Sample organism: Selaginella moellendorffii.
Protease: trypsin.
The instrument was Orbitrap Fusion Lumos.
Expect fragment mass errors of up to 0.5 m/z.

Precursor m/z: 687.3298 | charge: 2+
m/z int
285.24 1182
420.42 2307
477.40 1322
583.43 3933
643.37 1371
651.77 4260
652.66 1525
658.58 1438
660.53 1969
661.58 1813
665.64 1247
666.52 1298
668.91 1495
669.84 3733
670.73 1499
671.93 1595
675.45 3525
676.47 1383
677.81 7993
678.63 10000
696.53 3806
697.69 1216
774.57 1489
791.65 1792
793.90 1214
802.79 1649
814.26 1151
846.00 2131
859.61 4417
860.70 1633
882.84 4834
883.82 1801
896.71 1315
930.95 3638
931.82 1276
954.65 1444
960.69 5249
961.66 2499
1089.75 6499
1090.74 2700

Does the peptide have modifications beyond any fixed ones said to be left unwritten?
No, nothing to report.

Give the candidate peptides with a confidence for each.
NGLETYLYNMR
Reliability: near certain, 99%

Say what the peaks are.
678.63	p-H2O++
1089.75	y8
960.69	y7
859.61	y6
583.43	y4
696.53	y5
1090.74	y8 13C
961.66	y7 13C
420.42	y3
660.53	b6-H2O
791.65	b7
860.70	y6 13C
774.57	b7-NH3
954.65	b8
697.69	y5 13C
285.24	b3

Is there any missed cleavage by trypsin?
Missed sites: 0.

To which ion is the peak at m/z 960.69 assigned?
The peak at m/z 960.69 is y7: the last 7 residues (TYLYNMR), charge 1+.